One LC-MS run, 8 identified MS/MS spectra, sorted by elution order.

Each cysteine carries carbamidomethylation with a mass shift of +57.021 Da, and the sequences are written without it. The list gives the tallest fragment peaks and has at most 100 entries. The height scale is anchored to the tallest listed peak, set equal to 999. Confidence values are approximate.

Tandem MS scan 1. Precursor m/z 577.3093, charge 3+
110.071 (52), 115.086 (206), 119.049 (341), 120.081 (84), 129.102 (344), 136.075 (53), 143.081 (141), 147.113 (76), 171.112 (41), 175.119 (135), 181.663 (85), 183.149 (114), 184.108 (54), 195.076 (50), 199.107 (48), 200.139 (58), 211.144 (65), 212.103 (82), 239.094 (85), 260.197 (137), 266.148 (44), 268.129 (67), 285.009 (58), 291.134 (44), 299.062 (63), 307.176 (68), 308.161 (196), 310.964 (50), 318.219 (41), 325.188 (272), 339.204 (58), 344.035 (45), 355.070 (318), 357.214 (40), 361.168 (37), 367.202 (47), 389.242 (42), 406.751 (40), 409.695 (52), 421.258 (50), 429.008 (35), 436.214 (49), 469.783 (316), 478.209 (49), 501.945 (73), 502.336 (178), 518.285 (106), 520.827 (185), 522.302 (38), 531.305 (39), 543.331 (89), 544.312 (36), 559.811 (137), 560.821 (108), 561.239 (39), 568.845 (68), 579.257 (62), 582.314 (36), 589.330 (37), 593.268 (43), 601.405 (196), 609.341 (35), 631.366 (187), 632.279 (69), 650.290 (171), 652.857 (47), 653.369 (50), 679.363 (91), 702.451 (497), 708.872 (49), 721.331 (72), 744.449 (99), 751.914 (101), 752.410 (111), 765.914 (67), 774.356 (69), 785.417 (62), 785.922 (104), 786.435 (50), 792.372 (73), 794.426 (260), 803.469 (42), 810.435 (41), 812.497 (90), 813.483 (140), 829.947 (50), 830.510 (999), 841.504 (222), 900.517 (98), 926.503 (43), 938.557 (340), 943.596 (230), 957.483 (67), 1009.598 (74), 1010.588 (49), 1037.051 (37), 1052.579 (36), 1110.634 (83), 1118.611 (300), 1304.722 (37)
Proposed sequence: AAGPADHTAPPIIEELK 0.99
Explained peaks:
y1-H2O	129.102
y8	938.557
y8²⁺	469.783
y15²⁺	794.426
y7	841.504
a2	115.086
y5	631.366
b2	143.081
y2	260.197
y4	518.285
y15-NH3²⁺	785.922
y6	744.449
internal PPIIEE	679.363
y10	1110.634
y1	147.113
y9	1009.598
b9	792.372
b8	721.331
b9-H2O	774.356
y5-H2O²⁺	307.176
y14²⁺	765.914
y15-H2O²⁺	785.417
immonium H	110.071
y7²⁺	421.258
y16²⁺	829.947
b10-H2O²⁺	436.214
y13-NH3²⁺	708.872
internal TAPP	367.202
internal APP	266.148
internal PADHTA	593.268
y3	389.242
b8²⁺	361.168
internal PIIEE	582.314
Likely interfering peptide: NPIQTVTLLR, charge 2, m/z 577.85; its peaks: y1 175.119, b2 212.103, b3 325.188, y4 502.336, y5 601.405, y6 702.451, y7 830.510, y8 943.596

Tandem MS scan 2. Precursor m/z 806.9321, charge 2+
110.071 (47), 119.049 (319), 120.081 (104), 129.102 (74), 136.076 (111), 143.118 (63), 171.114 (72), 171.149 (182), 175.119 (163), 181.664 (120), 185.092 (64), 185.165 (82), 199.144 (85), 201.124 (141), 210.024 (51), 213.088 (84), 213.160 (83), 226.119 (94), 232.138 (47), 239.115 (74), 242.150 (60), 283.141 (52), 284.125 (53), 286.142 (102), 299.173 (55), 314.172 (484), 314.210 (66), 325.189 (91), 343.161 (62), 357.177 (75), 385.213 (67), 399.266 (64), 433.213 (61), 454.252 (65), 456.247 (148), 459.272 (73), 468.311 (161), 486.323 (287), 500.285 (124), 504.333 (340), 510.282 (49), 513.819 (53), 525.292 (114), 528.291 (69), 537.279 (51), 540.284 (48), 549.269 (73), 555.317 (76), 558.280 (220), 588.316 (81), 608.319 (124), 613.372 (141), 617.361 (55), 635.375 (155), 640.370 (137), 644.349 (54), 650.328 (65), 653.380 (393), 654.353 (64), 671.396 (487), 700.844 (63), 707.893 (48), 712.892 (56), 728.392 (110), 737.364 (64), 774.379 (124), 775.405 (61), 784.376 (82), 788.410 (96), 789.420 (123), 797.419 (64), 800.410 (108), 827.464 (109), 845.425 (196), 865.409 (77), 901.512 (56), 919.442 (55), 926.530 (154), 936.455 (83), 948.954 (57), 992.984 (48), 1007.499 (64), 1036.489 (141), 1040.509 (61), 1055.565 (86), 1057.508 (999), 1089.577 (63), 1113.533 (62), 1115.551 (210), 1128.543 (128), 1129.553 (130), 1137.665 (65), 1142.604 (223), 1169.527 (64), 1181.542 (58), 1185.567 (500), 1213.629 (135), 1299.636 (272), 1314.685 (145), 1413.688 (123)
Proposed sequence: VAQTASEVVDLPLDR 0.99
Explained peaks:
y10	1142.604
b6	558.280
y1	175.119
y8	926.530
y12	1314.685
y5	613.372
y11	1213.629
y4	500.285
y6	728.392
y7	827.464
y9	1055.565
b2	171.114
y9²⁺	528.291
y3-H2O	385.213
a2	143.118
b3	299.173
b6-H2O	540.284

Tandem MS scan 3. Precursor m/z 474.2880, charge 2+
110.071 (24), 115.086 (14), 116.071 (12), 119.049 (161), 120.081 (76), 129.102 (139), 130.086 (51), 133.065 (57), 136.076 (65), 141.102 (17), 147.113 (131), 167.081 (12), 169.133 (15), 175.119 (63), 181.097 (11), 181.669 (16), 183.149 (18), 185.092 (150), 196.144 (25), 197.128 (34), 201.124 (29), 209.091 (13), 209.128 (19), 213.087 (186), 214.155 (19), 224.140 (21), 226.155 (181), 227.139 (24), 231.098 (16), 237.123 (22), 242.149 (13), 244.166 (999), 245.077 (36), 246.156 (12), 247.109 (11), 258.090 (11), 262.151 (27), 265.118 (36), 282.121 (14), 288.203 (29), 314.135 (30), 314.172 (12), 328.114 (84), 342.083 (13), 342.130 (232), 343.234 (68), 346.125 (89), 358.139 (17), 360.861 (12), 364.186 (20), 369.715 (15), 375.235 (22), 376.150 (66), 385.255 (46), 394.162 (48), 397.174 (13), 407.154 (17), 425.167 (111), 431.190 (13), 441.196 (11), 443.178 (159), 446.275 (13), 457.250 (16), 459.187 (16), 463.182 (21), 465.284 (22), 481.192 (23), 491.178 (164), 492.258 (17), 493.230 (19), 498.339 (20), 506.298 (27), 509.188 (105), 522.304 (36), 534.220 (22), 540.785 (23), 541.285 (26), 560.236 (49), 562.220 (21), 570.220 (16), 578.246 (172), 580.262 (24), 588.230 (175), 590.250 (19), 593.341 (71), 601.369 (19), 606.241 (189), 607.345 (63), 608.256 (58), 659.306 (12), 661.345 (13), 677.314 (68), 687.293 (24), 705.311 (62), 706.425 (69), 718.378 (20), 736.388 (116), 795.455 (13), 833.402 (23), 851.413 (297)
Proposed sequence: QLIAFISR 0.90
Explained peaks:
immonium F	120.081
y5	593.341
y6	706.425
y1	175.119
y4	522.304
y2	262.151
prec-H2O²⁺	465.284
y3	375.235
b2-H2O	224.140
a2	214.155
b2	242.149

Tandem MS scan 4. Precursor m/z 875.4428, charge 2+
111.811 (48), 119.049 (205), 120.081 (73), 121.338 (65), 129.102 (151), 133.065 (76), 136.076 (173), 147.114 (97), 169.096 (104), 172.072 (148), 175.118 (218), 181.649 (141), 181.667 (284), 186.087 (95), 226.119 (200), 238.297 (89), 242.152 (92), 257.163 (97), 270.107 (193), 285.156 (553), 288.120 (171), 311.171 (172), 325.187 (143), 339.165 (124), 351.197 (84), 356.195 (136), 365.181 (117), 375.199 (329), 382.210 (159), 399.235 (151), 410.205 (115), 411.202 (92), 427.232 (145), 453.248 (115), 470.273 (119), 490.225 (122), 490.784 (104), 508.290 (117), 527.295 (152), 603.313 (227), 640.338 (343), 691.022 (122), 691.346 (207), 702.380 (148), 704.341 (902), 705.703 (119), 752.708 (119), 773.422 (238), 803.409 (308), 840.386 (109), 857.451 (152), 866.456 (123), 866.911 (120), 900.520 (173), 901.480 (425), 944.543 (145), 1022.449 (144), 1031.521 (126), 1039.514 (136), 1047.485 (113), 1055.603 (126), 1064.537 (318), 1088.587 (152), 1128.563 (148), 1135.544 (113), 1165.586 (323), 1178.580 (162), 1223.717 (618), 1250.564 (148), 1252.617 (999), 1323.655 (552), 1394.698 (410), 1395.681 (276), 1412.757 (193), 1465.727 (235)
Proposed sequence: NGLAAASTYQAVIDAER 0.99
Explained peaks:
y11	1252.617
b3	285.156
y12	1323.655
y8	901.480
y13	1394.698
y3	375.199
y10	1165.586
y9	1064.537
y7	773.422
y14	1465.727
y5	603.313
y1	175.118
immonium Y	136.076
a5	399.235
y6	702.380
b2	172.072
b5	427.232
b4	356.195
b4-NH3	339.165
y4	490.225
b5-NH3	410.205
a3	257.163
internal GLA	242.152

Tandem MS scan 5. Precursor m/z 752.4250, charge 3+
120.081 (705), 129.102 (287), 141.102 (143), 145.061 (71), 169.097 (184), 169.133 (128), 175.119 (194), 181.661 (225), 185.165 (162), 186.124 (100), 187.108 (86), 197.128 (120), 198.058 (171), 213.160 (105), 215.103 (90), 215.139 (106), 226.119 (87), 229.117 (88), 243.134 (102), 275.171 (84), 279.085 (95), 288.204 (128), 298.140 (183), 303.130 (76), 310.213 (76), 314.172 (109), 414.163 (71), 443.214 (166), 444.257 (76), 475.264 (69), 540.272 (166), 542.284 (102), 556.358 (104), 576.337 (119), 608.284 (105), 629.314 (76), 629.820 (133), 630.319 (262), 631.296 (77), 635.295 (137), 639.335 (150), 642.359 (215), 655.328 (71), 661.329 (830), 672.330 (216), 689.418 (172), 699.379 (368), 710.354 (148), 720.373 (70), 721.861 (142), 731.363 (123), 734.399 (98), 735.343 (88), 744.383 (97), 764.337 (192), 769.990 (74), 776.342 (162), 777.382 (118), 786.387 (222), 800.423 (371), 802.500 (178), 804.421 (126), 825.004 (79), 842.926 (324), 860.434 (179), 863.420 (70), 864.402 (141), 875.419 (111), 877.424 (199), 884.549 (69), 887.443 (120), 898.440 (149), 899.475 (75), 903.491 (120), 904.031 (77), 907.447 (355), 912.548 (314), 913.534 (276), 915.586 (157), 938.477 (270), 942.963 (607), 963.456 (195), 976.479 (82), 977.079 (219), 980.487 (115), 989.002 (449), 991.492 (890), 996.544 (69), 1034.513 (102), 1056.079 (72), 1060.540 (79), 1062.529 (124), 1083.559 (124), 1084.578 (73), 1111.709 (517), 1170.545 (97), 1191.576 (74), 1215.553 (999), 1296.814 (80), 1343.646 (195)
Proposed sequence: SGGTEGTQLQGKPVILLTTVGAK 0.90
Explained peaks:
y11	1111.709
y18²⁺	912.548
y1-H2O	129.102
y19²⁺	977.079
y8	802.500
y7	689.418
y9	915.586
y6	576.337
y11²⁺	556.358
y3	275.171
y13	1296.814
y16-NH3²⁺	825.004
y18-NH3²⁺	904.031
b4	303.130
b5-H2O	414.163
b2	145.061
Likely interfering peptide: MM(+15.99)TGVGRPQFSAVLECASAAR, charge 3, m/z 752.36; its peaks: y1 175.119, b2 279.085, y5 475.264, y6 635.295, y7 764.337, y8 877.424

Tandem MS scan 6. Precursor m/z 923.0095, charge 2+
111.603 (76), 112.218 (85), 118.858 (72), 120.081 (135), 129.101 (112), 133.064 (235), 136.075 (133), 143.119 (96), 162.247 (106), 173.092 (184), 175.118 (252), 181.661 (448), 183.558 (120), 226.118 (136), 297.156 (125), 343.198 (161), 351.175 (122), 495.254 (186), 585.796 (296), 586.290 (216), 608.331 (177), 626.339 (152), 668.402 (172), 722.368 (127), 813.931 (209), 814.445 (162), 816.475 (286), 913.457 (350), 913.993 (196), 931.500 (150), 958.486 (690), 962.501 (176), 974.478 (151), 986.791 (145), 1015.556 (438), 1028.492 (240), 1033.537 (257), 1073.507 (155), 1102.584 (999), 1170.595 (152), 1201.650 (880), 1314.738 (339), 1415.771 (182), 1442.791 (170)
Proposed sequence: TAVASTIVSGTEQLALQR 0.90
Explained peaks:
y10	1102.584
y11	1201.650
y9	1015.556
y12	1314.738
y1	175.118
prec-H2O²⁺	913.993
b2	173.092
y13	1415.771
b4	343.198
b7-H2O	626.339

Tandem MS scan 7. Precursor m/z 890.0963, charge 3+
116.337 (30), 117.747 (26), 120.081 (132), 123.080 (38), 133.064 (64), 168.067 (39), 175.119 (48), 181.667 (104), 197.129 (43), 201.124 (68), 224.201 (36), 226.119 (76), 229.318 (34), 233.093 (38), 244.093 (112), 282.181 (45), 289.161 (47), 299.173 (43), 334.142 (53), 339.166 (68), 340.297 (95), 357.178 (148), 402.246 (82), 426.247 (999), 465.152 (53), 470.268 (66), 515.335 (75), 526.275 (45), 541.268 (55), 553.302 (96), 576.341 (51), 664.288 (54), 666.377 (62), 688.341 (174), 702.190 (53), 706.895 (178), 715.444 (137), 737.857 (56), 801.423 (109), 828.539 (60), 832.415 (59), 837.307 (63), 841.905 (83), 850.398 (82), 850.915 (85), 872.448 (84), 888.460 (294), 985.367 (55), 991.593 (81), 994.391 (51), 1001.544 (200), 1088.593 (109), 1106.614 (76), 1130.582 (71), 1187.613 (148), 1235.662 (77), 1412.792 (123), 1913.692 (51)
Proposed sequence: ENLLTIM(+15.99)GPSDM(+15.99)FGELSIFDPGPR 0.99
Explained peaks:
y4	426.247
b8	888.460
y9	1001.544
y6	688.341
b3	357.178
y11	1187.613
immonium F	120.081
b2	244.093
y7	801.423
b5-H2O	553.302
y10	1130.582
b3-H2O	339.166
internal LS	201.124
b4	470.268
b6-H2O	666.377
y5	541.268
internal FGE	334.142
y1	175.119

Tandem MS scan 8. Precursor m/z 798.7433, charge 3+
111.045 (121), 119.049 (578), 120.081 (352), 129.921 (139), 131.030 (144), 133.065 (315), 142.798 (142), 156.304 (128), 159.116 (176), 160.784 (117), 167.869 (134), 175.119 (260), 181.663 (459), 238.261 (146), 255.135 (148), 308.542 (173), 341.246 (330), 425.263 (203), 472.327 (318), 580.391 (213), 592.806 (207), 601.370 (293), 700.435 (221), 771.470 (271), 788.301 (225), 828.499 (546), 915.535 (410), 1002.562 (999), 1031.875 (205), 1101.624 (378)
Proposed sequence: GGFPDGCFQTLLVSSGAVEAILR 0.90
Explained peaks:
y10	1002.562
y8	828.499
y9	915.535
y11	1101.624
immonium F	120.081
y4	472.327
y5	601.370
y7	771.470
y1	175.119
y6	700.435

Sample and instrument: The origin of the sample is Mycobacterium tuberculosis H37Rv. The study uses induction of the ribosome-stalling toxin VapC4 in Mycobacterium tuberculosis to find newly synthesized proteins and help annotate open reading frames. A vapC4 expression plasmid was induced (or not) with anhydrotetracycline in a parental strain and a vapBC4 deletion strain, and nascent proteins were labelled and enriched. The protease used was trypsin. The mass spectrometer was Orbitrap Eclipse.